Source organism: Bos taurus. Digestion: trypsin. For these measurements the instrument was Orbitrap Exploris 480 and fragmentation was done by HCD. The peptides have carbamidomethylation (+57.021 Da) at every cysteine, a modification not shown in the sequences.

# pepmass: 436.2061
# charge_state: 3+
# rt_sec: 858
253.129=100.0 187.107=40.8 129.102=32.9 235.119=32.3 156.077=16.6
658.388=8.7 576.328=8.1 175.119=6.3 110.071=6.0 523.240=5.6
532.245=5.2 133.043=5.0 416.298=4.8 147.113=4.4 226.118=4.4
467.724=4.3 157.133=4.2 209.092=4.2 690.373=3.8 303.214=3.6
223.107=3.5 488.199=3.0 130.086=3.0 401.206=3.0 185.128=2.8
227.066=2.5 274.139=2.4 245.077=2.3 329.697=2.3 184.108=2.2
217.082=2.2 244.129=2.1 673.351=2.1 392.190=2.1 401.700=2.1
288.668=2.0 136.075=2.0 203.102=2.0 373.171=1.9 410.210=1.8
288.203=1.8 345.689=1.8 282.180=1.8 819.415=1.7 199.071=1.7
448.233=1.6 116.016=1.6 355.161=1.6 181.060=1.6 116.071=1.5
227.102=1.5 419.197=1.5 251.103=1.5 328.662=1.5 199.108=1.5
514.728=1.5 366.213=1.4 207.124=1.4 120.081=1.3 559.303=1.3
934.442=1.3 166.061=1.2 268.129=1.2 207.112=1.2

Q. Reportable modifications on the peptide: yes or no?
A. No.

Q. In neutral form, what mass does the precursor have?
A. By the relation M = (m/z − 1.00728) × 3, M is 1305.596 Da.

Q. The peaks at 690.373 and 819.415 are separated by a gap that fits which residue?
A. The gap amounts to 129.042; the matching residue is glutamate (E) at residue mass 129.043.

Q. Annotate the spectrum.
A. 129.102 is y1-18; 130.086 is y1-17; 133.043 is immonium C(cam); 147.113 is y1; 226.118 is b2-18; 227.102 is b2-17; 244.129 is b2; 288.668 is y4^2+; 303.214 is y2; 345.689 is y5^2+; 355.161 is b3-18; 373.171 is b3; 401.206 is y6-18^2+; 401.700 is y6-17^2+; 410.210 is y6^2+; 416.298 is y3; 467.724 is y7^2+; 488.199 is b4; 523.240 is y8-18^2+; 532.245 is y8^2+; 559.303 is y4-17; 576.328 is y4; 673.351 is y5-17; 690.373 is y5; 819.415 is y6; 934.442 is y7

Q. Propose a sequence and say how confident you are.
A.
1. DKEDENCLRK: 0.99

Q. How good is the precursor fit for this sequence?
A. The mass error is -1.4 ppm, as the calculated m/z is 436.2067.